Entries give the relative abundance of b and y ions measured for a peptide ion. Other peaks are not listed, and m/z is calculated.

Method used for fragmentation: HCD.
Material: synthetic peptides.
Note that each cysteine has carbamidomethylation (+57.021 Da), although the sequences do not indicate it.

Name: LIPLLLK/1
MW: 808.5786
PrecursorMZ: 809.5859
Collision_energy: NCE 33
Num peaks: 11
147.113 7 y1
227.175 5 b2
260.197 12 y2
324.228 61 b3
373.281 20 y3
437.312 36 b4
486.365 4 y4
550.396 20 b5
583.418 100 y5
663.480 4 b6
696.502 3 y6

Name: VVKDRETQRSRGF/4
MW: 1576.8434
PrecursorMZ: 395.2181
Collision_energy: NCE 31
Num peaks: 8
199.144 2 b2
379.535 8 y9+++
417.878 4 y10+++
426.228 3 y7++
460.576 63 y11+++
466.241 1 y4
490.749 1 y8++
493.599 100 y12+++

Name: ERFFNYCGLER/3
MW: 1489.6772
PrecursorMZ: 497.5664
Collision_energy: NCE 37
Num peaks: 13
175.119 40 y1
286.151 16 b2
304.162 16 y2
317.652 3 y5++
399.184 2 y6++
417.246 11 y3
433.219 9 b3
474.267 100 y4
580.288 18 b4
634.298 55 y5
694.331 56 b5
797.361 9 y6
857.394 12 b6

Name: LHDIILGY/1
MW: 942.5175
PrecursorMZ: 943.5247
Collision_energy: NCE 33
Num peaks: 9
182.081 1 y1
251.150 38 b2
352.187 2 y3
366.177 100 b3
479.261 84 b4
592.345 48 b5
705.429 12 b6
762.451 4 b7
830.441 1 y7

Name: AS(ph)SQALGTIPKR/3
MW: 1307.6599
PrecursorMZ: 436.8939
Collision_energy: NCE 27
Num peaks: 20
175.119 10 y1
200.637 13 y3++
239.043 4 b2
257.179 3 y4++
303.214 4 y2
307.703 2 y5++
336.214 22 y6++
392.756 25 y7++
400.267 100 y3
428.274 57 y8++
454.133 1 b4
492.303 17 y9++
513.351 15 y4
525.170 1 b5
535.819 10 y10++
614.398 16 y5
619.319 2 y11++
671.420 91 y6
784.504 31 y7
855.541 22 y8